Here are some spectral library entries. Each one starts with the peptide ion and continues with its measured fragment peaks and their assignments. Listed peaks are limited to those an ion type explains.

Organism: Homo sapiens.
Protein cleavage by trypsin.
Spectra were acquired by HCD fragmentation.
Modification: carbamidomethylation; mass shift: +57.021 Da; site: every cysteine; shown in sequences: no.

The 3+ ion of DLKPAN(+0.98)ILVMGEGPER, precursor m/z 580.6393
• 155.082 10 [internal GP]
• 158.093 11 [y1-NH3]
• 175.119 101 [y1]
• 185.165 20 [internal LV-CO]
• 187.072 23 [internal AN(+0.98)]
• 189.069 31 [internal MG]
• 201.125 29 [a2]
• 203.121 65 [internal VM-CO]
• 213.160 18 [internal LV]
• 227.103 19 [internal PE]
• 229.118 12 [b2]
• 231.116 24 [internal VM]
• 244.092 10 [internal GEG]
• 284.124 93 [internal PAN(+0.98)]
• 318.111 19 [internal MGE]
• 339.202 14 [b3-H2O]
• 357.213 20 [b3]
• 375.134 11 [internal MGEG]
• 377.213 23 [b7++]
• 384.187 30 [y3-NH3]
• 388.173 36 [y7++]
• 397.209 81 [internal PAN(+0.98)I]
• 401.214 97 [y3]
• 412.219 13 [internal KPAN(+0.98)]
• 433.753 51 [b8++]
• 441.210 55 [y4-NH3]
• 458.236 450 [y4]
• 483.290 18 [b9++]
• 510.293 102 [internal PAN(+0.98)IL]
• 525.303 110 [b5]
• 569.270 20 [y5-H2O]
• 570.255 11 [y5-NH3]
• 587.279 133 [y5]
• 609.362 38 [internal PAN(+0.98)ILV]
• 622.320 23 [b6-H2O]
• 626.292 20 [y6-H2O]
• 627.274 41 [y6-NH3]
• 640.328 183 [b6]
• 644.300 999 [y6]
• 725.414 14 [a7]
• 735.403 56 [b7-H2O]
• 753.414 506 [b7]
• 758.317 25 [y7-NH3]
• 775.340 737 [y7]
• 838.500 27 [a8]
• 848.489 53 [b8-H2O]
• 866.498 414 [b8]
• 874.409 294 [y8]
• 965.567 125 [b9]
• 987.494 23 [y9]
Reliability: firm

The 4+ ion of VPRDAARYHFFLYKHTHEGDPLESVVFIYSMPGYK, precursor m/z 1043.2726
• 110.071 28 [imm. H]
• 136.075 43 [imm. Y]
• 155.081 31 [internal PG]
• 310.175 44 [y2]
• 318.144 35 [internal PGY]
• 340.186 36 [internal PLE]
• 367.197 31 [y3]
• 439.155 35 [internal HEGD]
• 446.239 29 [y4-H2O]
• 464.249 658 [y4]
• 468.257 58 [b4]
• 595.292 86 [y5]
• 682.321 158 [y6]
• 714.036 98 [b17+++]
• 737.388 31 [b12++]
• 757.051 133 [b18+++]
• 757.385 230 [b18+++ 13C]
• 776.065 62 [b19+++]
• 808.397 93 [y14-NH3++]
• 814.400 999 [b20+++]
• 845.385 255 [y7]
• 882.970 66 [b14++]
• 883.475 128 [b14++ 13C]
• 884.447 157 [b22+++]
• 927.466 214 [b23+++]
• 942.490 65 [b15-H2O++]
• 951.478 113 [y17++]
• 956.481 82 [b24+++]
• 956.809 173 [b24+++ 13C]
• 958.470 152 [y8]
• 989.503 209 [b25+++]
• 989.828 438 [b25+++ 13C]
• 993.012 38 [b16-H2O++]
• 1022.518 288 [b26+++]
• 1038.768 64 [parent-H2O++++]
• 1039.019 113 [parent-NH3++++]
• 1039.269 196 [parent-NH3++++ 13C]
• 1039.519 169 [parent-NH3++++ 13C2]
• 1070.548 42 [b17++]
• 1071.546 200 [b27+++]
• 1084.518 28 [y19++]
• 1105.534 280 [y9]
• 1109.238 97 [b28+++]
• 1109.572 241 [b28+++ 13C]
• 1135.571 44 [y28+++]
• 1163.596 51 [b19++]
• 1186.592 82 [y10-H2O]
• 1204.606 257 [y10]
• 1221.104 193 [b20++]
• 1303.651 53 [y11]
• 1390.700 125 [y12]
• 1519.744 52 [y13]
• 1729.886 250 [y15]
• 1901.940 29 [y17]
Reliability: firm

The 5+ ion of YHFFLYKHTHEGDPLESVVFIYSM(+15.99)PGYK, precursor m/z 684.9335
• 110.071 27 [imm. H]
• 120.081 737 [imm. F]
• 129.102 24 [y1-H2O]
• 136.075 304 [imm. Y]
• 147.112 39 [y1]
• 155.081 31 [internal PG]
• 183.149 46 [internal PL-CO]
• 211.143 43 [internal PL]
• 219.149 63 [internal VF-CO]
• 233.164 195 [internal FL-CO]
• 247.144 53 [internal VF]
• 249.159 62 [internal LY-CO]
• 261.159 74 [internal FL]
• 273.134 39 [a2]
• 277.153 24 [internal LY]
• 301.129 367 [b2]
• 310.176 41 [y2]
• 318.144 59 [internal PGY]
• 340.186 56 [internal PLE]
• 367.196 33 [y3]
• 427.217 54 [internal PLES]
• 431.193 69 [y7++]
• 446.238 34 [y4-H2O]
• 448.196 135 [b3]
• 464.249 663 [y4]
• 487.734 27 [y8++]
• 547.287 63 [y5-CH4SO]
• 559.259 154 [b13+++]
• 591.610 250 [b14+++]
• 595.267 39 [b4]
• 611.285 130 [y5]
• 629.304 152 [b15+++]
• 634.319 155 [y6-CH4SO]
• 672.319 216 [b16+++]
• 698.317 508 [y6]
• 701.329 290 [b17+++]
• 708.349 64 [b5]
• 734.352 50 [b18+++]
• 767.377 57 [b19+++]
• 797.381 398 [y7-CH4SO]
• 816.390 23 [b20+++]
• 829.379 69 [b13-H2O++]
• 838.384 356 [b13++]
• 843.367 45 [y7-H2O]
• 861.379 999 [y7]
• 871.412 53 [b6]
• 872.416 54 [b6 13C]
• 886.911 158 [b14++]
• 910.464 147 [y8-CH4SO]
• 943.452 220 [b15++]
• 950.959 26 [y17-NH3++]
• 974.463 320 [y8]
• 998.971 30 [b16-H2O++]
• 1007.974 207 [b16++]
• 1042.486 633 [b17-H2O++]
• 1051.491 302 [b17++]
• 1057.531 140 [y9-CH4SO]
• 1092.019 168 [b18-H2O++]
• 1101.024 220 [b18++]
• 1121.532 251 [y9]
• 1150.559 161 [b19++]
• 1220.599 32 [y10]
• 1224.094 38 [b20++]
• 1675.776 53 [b13]
Reliability: firm